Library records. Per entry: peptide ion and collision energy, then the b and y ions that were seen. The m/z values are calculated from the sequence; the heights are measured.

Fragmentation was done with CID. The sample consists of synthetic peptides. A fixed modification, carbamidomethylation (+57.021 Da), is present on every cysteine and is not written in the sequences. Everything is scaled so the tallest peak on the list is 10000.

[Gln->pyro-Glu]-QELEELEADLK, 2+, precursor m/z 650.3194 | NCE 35
241.082; 400 [b(2)]
260.197; 1801 [y(2)]
288.155; 100 [y(5)++]
354.166; 3000 [b(3)]
375.224; 2400 [y(3)]
409.219; 300 [y(7)++]
446.261; 5698 [y(4)]
473.740; 900 [y(8)++]
483.209; 4600 [b(4)]
530.282; 3301 [y(9)++]
575.304; 10000 [y(5)]
594.803; 2200 [y(10)++]
612.251; 6602 [b(5)]
688.388; 6099 [y(6)]
725.335; 6499 [b(6)]
817.430; 6899 [y(7)]
854.378; 4600 [b(7)]
925.415; 2300 [b(8)]
946.473; 1500 [y(8)]
1040.442; 2200 [b(9)]
1059.557; 300 [y(9)]
1153.526; 2000 [b(10)]

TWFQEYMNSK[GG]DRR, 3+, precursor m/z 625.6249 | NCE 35
288.134; 2000 [b(2)]
331.220; 200 [y(2)]
435.203; 200 [b(3)]
445.234; 100 [y(6)++]
510.754; 200 [y(7)++]
563.261; 100 [b(4)]
592.285; 1000 [y(8)++]
656.807; 900 [y(9)++]
692.304; 200 [b(5)]
720.836; 1500 [y(10)++]
794.370; 10000 [y(11)++]
887.410; 300 [y(12)++]

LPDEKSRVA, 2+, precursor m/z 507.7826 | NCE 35
211.144; 500 [b(2)]
326.171; 800 [b(3)]
345.224; 1100 [y(3)]
402.714; 2800 [y(7)++]
413.725; 900 [b(7)++]
432.257; 1400 [y(4)]
451.241; 10000 [y(8)++]
455.214; 600 [b(4)]
463.259; 2400 [b(8)++]
560.352; 1100 [y(5)]
583.309; 500 [b(5)]
689.394; 1700 [y(6)]
804.421; 1801 [y(7)]
901.474; 200 [y(8)]

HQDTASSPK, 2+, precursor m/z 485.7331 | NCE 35
147.113; 317 [y(1)]
241.603; 793 [b(4)++]
244.166; 2698 [y(2)]
245.137; 1428 [y(5)++]
266.125; 4761 [b(2)]
295.661; 793 [y(6)++]
331.198; 2063 [y(3)]
353.174; 476 [y(7)++]
364.154; 317 [b(7)++]
381.152; 1270 [b(3)]
417.204; 2063 [y(8)++]
553.237; 1746 [b(5)]
590.314; 3015 [y(6)]
640.269; 1428 [b(6)]
705.341; 10000 [y(7)]
727.301; 1904 [b(7)]
833.400; 9521 [y(8)]

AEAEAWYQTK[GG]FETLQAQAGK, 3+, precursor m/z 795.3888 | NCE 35
272.124; 700 [b(3)]
275.171; 500 [y(3)]
401.167; 700 [b(4)]
403.230; 600 [y(4)]
408.732; 200 [y(8)++]
472.204; 1000 [b(5)]
473.254; 200 [y(9)++]
474.267; 1600 [y(5)]
546.788; 400 [y(10)++]
602.326; 2700 [y(6)]
646.799; 1200 [b(10)++]
658.283; 2400 [b(6)]
667.857; 1200 [y(11)++]
715.410; 2000 [y(7)]
718.381; 1200 [y(12)++]
720.333; 600 [b(11)++]
782.410; 900 [y(13)++]
784.854; 800 [b(12)++]
816.457; 2400 [y(8)]
821.346; 1200 [b(7)]
835.378; 900 [b(13)++]
863.942; 5200 [y(14)++]
891.920; 600 [b(14)++]
945.500; 1600 [y(9)]
949.405; 1300 [b(8)]
955.950; 1100 [b(15)++]
956.981; 6299 [y(15)++]
991.468; 1100 [b(16)++]
992.500; 5801 [y(16)++]
1050.453; 600 [b(9)]
1055.497; 1100 [b(17)++]
1057.021; 2800 [y(17)++]
1091.016; 1400 [b(18)++]
1092.568; 10000 [y(10)]
1119.527; 400 [b(19)++]
1157.061; 100 [y(19)++]
1292.591; 500 [b(10)]

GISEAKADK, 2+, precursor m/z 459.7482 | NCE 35
147.113; 700 [y(1)]
171.113; 1400 [b(2)]
231.140; 100 [y(4)++]
258.145; 700 [b(3)]
262.140; 500 [y(2)]
266.658; 200 [y(5)++]
293.663; 100 [b(6)++]
329.182; 200 [b(7)++]
331.179; 400 [y(6)++]
333.177; 1100 [y(3)]
374.695; 10000 [y(7)++]
386.695; 400 [b(8)++]
387.187; 500 [b(4)]
431.237; 1600 [y(8)++]
532.309; 3301 [y(5)]
586.320; 2400 [b(6)]
657.357; 500 [b(7)]
661.352; 1600 [y(6)]
748.384; 10000 [y(7)]
772.384; 2000 [b(8)]

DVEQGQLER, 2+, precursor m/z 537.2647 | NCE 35
175.119; 1200 [y(1)]
215.103; 2700 [b(2)]
304.162; 3000 [y(2)]
344.145; 3101 [b(3)]
365.696; 300 [y(6)++]
417.246; 3899 [y(3)]
430.217; 10000 [y(7)++]
472.204; 2600 [b(4)]
479.751; 500 [y(8)++]
529.225; 3201 [b(5)]
545.304; 1000 [y(4)]
602.326; 8799 [y(5)]
657.284; 1500 [b(6)]
730.384; 6299 [y(6)]
770.368; 1899 [b(7)]
859.427; 4700 [y(7)]
899.411; 1700 [b(8)]

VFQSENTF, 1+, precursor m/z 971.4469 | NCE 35
375.203; 900 [b(3)]
381.177; 300 [y(3)]
462.235; 600 [b(4)]
510.219; 200 [y(4)]
591.277; 3701 [b(5)]
597.251; 1300 [y(5)]
705.320; 4199 [b(6)]
725.310; 2600 [y(6)]
806.368; 10000 [b(7)]
872.378; 400 [y(7)]

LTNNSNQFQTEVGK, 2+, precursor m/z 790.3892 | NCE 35
303.203; 4099 [y(3)]
329.182; 400 [b(3)]
432.245; 3000 [y(4)]
443.225; 1300 [b(4)]
468.743; 300 [y(8)++]
530.257; 1200 [b(5)]
533.293; 9399 [y(5)]
626.302; 1300 [y(11)++]
644.300; 2300 [b(6)]
661.352; 6001 [y(6)]
683.323; 8301 [y(12)++]
733.847; 3201 [y(13)++]
772.358; 10000 [b(7)]
808.420; 9902 [y(7)]
919.427; 1801 [b(8)]
936.479; 4800 [y(8)]
1047.485; 2400 [b(9)]
1050.521; 8599 [y(9)]
1137.553; 7900 [y(10)]
1148.533; 1400 [b(10)]
1251.596; 3401 [y(11)]
1277.576; 2700 [b(11)]
1365.639; 1700 [y(12)]
1376.644; 6299 [b(12)]
1433.666; 700 [b(13)]

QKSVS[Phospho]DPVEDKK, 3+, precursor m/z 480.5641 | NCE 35
147.113; 200 [y(1)]
195.621; 100 [y(3)++]
222.134; 100 [b(4)++]
257.161; 200 [b(2)]
275.208; 1400 [y(2)]
305.633; 400 [b(5)++]
358.203; 5400 [y(6)++]
363.147; 500 [b(6)++]
390.235; 500 [y(3)]
415.716; 1700 [y(7)++]
443.261; 10000 [b(4)]
461.208; 2400 [b(8)++]
499.216; 300 [y(8)++]
519.277; 600 [y(4)]
525.729; 1100 [b(9)++]
548.750; 200 [y(9)++]
583.242; 700 [b(10)++]
592.266; 600 [y(10)++]
610.260; 900 [b(5)]
618.346; 200 [y(5)]
647.290; 400 [b(11)++]
656.313; 400 [y(11)++]
715.398; 200 [y(6)]
725.287; 300 [b(6)]

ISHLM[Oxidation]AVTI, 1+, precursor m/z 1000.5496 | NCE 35
338.182; 200 [b(3)]
451.266; 400 [b(4)]
550.291; 200 [y(5)]
598.302; 900 [b(5)]
663.375; 200 [y(6)]
669.339; 2100 [b(6)]
768.407; 10000 [b(7)]
800.433; 1100 [y(7)]
869.455; 3601 [b(8)]
887.466; 500 [y(8)]

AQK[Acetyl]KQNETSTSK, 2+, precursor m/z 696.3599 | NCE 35
200.103; 200 [b(2)]
234.145; 700 [y(2)]
335.193; 1600 [y(3)]
370.208; 4900 [b(3)]
370.706; 900 [b(6)++]
422.225; 1700 [y(4)]
485.751; 300 [b(8)++]
498.303; 800 [b(4)]
511.759; 300 [y(9)++]
523.272; 3101 [y(5)]
579.791; 500 [b(10)++]
596.812; 10000 [y(10)++]
623.307; 600 [b(11)++]
626.362; 1700 [b(5)]
652.315; 2700 [y(6)]
660.841; 1700 [y(11)++]
740.405; 500 [b(6)]
766.358; 3899 [y(7)]
869.448; 1899 [b(7)]
894.416; 6201 [y(8)]
970.495; 1400 [b(8)]
1022.511; 6699 [y(9)]
1057.527; 700 [b(9)]
1158.575; 600 [b(10)]
1192.617; 3701 [y(10)]
1245.607; 500 [b(11)]

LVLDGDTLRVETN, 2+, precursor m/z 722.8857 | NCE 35
213.160; 500 [b(2)]
234.108; 1600 [y(2)]
326.244; 700 [b(3)]
363.151; 600 [y(3)]
441.271; 1000 [b(4)]
462.219; 1500 [y(4)]
492.280; 300 [b(9)++]
498.292; 400 [b(5)]
502.754; 100 [y(9)++]
541.814; 900 [b(10)++]
560.267; 300 [y(10)++]
606.335; 2400 [b(11)++]
613.319; 1600 [b(6)]
616.810; 6201 [y(11)++]
618.321; 4299 [y(5)]
656.859; 10000 [b(12)++]
666.344; 800 [y(12)++]
714.367; 5698 [b(7)]
731.405; 1200 [y(6)]
827.451; 2000 [b(8)]
832.452; 1899 [y(7)]
947.479; 800 [y(8)]
983.552; 5400 [b(9)]
1004.501; 3401 [y(9)]
1082.620; 4199 [b(10)]
1119.528; 3501 [y(10)]
1211.663; 6802 [b(11)]
1232.612; 3701 [y(11)]
1312.711; 800 [b(12)]

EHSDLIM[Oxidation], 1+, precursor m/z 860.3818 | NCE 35
267.109; 200 [b(2)]
279.137; 300 [y(2)]
354.141; 200 [b(3)]
392.221; 300 [y(3)]
469.168; 600 [b(4)]
507.248; 100 [y(4)]
582.252; 3701 [b(5)]
594.280; 700 [y(5)]
695.336; 10000 [b(6)]
731.339; 300 [y(6)]